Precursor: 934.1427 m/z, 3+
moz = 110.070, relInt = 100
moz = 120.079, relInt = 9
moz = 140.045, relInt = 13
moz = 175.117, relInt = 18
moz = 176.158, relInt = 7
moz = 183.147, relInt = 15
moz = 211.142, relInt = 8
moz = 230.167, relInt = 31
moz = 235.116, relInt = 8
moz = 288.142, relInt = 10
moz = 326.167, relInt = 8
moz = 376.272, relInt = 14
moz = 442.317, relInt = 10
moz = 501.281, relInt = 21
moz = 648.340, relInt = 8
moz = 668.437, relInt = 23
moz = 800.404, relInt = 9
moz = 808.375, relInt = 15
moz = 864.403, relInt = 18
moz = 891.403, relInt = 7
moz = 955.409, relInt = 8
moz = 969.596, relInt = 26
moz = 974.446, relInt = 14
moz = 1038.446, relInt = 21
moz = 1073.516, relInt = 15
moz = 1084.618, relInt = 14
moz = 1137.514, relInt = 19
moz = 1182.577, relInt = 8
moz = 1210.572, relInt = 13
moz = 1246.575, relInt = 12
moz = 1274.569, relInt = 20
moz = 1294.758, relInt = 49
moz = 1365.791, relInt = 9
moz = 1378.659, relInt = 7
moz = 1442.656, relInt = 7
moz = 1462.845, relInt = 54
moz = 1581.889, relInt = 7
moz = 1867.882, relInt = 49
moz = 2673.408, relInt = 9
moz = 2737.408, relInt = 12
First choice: [+229.1629]-GVDFC[+57.0215]M[+15.9949]M[+15.9949]VHPAPIDTTVPLVLAR
Est. probability: 90%
Elemental formula: C121[13C]4H203N30[15N]O35S3
Explained intensity: 68%
Bond coverage: 10 of 22
Protein's organism: Nematostella vectensis
Observed mass: 2799.406 Da
Matched peaks:
| m/z | ion |
|---|---|
| 110.070 | Imm-H |
| 120.079 | Imm-F |
| 175.117 | y1 |
| 183.147 | internal-PI-CO |
| 211.142 | internal-PI |
| 230.167 | whole tag |
| 235.116 | internal-HP |
| 326.167 | internal-PID |
| 501.281 | b3 |
| 668.437 | y6 |
| 808.375 | b5 |
| 955.409 | b6 |
| 969.596 | y9 |
| 1038.446 | b7-CH4SO |
| 1084.618 | y10 |
| 1137.514 | b8-CH4SO |
| 1274.569 | b9-CH4SO |
| 1294.758 | y12 |
| 1365.791 | y13 |
| 1442.656 | b11-CH4SO |
| 1462.845 | y14 |
| 1581.889 | y15-H2O |

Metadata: This sample is of Nematostella vectensis origin. Conditions of this sample: material: decellularized mesoglea (extracellular matrix). Protein cleavage by trypsin. The mass spectrometer was Q Exactive.